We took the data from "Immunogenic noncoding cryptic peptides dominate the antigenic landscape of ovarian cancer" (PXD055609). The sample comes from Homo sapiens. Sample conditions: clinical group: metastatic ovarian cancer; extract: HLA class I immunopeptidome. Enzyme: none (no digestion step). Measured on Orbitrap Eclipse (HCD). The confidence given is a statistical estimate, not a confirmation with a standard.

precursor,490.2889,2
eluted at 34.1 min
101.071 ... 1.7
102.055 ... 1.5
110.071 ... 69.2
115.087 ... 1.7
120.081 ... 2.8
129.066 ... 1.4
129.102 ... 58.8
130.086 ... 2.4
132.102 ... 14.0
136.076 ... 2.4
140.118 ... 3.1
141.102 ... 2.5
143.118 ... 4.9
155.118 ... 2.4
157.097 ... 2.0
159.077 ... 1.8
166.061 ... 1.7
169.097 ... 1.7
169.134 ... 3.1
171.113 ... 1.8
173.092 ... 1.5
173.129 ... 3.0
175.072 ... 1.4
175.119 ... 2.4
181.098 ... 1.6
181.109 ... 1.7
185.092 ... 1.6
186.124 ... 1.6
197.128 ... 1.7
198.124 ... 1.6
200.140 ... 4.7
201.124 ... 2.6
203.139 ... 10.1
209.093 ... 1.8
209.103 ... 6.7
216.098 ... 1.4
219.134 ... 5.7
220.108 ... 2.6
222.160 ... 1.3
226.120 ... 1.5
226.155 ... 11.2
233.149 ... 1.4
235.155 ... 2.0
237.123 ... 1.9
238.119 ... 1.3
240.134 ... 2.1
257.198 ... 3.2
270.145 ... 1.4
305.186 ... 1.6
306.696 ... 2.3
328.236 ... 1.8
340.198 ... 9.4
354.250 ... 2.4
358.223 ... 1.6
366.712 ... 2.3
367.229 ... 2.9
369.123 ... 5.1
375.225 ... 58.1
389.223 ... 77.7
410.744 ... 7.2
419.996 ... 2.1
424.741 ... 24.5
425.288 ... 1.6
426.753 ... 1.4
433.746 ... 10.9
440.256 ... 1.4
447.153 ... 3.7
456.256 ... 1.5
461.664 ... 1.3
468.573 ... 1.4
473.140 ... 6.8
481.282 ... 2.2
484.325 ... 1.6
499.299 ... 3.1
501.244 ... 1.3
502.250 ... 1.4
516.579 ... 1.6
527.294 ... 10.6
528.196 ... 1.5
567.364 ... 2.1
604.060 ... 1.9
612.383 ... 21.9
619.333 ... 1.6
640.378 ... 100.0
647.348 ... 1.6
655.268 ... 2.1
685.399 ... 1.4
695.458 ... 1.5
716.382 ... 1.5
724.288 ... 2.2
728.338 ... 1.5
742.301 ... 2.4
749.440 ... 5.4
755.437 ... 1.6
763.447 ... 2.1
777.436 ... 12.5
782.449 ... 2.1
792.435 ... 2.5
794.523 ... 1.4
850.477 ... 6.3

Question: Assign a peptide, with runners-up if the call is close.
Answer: AVREAIHAL (prob. 99%)

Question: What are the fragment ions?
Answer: 102.055 Imm-E, 110.071 Imm-H, 132.102 y1, 143.118 a2, 171.113 b2, 181.109 int. HA-CO, 203.139 y2, 209.103 int. HA, 340.198 y3, 389.223 b7^2+, 424.741 b8^2+, 456.256 b4, 481.282 prec-H2O^2+, 499.299 a5, 527.294 b5, 612.383 a6, 640.378 b6, 749.440 a7, 777.436 b7, 792.435 y7-NH3

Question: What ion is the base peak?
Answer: m/z 640.378 = b6; the first 6 residues (AVREAI), charge 1+.

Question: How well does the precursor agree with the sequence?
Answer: Referenced to the computed m/z of 490.2878, the error is +2.2 ppm.

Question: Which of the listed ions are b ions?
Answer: b2, b4, b5, b6, b7 and b8.